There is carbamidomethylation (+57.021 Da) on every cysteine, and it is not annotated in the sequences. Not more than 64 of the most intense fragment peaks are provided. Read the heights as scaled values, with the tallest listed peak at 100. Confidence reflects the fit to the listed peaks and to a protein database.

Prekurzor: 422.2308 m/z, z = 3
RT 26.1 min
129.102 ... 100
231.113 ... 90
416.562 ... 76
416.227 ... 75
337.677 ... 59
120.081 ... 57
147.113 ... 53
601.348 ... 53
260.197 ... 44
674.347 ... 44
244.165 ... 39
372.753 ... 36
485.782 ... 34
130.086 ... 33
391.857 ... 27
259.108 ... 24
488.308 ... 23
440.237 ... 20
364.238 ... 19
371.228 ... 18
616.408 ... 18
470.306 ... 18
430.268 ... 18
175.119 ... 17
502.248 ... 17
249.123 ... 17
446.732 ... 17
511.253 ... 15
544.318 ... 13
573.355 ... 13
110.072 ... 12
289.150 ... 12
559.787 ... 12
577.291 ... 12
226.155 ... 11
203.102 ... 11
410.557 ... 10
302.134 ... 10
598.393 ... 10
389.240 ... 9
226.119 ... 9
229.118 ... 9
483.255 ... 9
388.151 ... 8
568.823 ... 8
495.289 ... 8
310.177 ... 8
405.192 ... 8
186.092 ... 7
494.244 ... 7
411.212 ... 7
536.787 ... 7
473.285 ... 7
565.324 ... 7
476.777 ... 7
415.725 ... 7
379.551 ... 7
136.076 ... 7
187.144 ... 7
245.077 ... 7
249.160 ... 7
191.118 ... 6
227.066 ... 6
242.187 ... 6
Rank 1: EFEDKKVELK
Conf.: almost certain
PTMs: none | Chemical formula: C57H93N13O19 | Precursor mass error: -0.4 ppm | Matched intensity: 52% | Cleavages seen: 7 of 9 | Protein: Sin3 histone deacetylase corepressor complex component SDS3 (SUDS3, Q9H7L9) | Protein's organism: Homo sapiens | Stretches of unproven order: E1-E3
Matched peaks:
129.102 ... 100 <y1-H2O+>
231.113 ... 90 <n/a>
416.562 ... 76 <precursor-H2O+++ isotope>
416.227 ... 75 <precursor-H2O+++>
337.677 ... 59 <n/a>
120.081 ... 57 <imm F>
147.113 ... 53 <y1+>
601.348 ... 53 <n/a>
260.197 ... 44 <y2+>
674.347 ... 44 <n/a>
244.165 ... 39 <n/a>
372.753 ... 36 <y6++>
485.782 ... 34 <y8-H2O++>
130.086 ... 33 <y1-NH3+>
391.857 ... 27 <n/a>
259.108 ... 24 <b2-H2O+>
488.308 ... 23 <y4+>
440.237 ... 20 <n/a>
364.238 ... 19 <y6-NH3++>
371.228 ... 18 <y3-H2O+>
616.408 ... 18 <y5+>
470.306 ... 18 <n/a>
430.268 ... 18 <y7++>
175.119 ... 17 <n/a>
502.248 ... 17 <n/a>
249.123 ... 17 <a2+>
446.732 ... 17 <n/a>
511.253 ... 15 <n/a>
544.318 ... 13 <n/a>
573.355 ... 13 <n/a>
110.072 ... 12 <n/a>
289.150 ... 12 <n/a>
559.787 ... 12 <b9++>
577.291 ... 12 <n/a>
226.155 ... 11 <n/a>
203.102 ... 11 <n/a>
410.557 ... 10 <n/a>
302.134 ... 10 <n/a>
598.393 ... 10 <y5-H2O+>
389.240 ... 9 <y3+>
226.119 ... 9 <n/a>
229.118 ... 9 <int. VE>
483.255 ... 9 <n/a>
388.151 ... 8 <b3-H2O+>
568.823 ... 8 <n/a>
495.289 ... 8 <n/a>
310.177 ... 8 <n/a>
405.192 ... 8 <n/a>
186.092 ... 7 <n/a>
494.244 ... 7 <b8-H2O++>
411.212 ... 7 <n/a>
536.787 ... 7 <n/a>
473.285 ... 7 <n/a>
565.324 ... 7 <n/a>
476.777 ... 7 <n/a>
415.725 ... 7 <n/a>
379.551 ... 7 <n/a>
136.076 ... 7 <n/a>
187.144 ... 7 <n/a>
245.077 ... 7 <int. ED>
249.160 ... 7 <n/a>
191.118 ... 6 <n/a>
227.066 ... 6 <int. ED-H2O>
242.187 ... 6 <y2-H2O+>

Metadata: Taxon: Homo sapiens. Enzyme: trypsin. The technique used to fragment the peptides was HCD.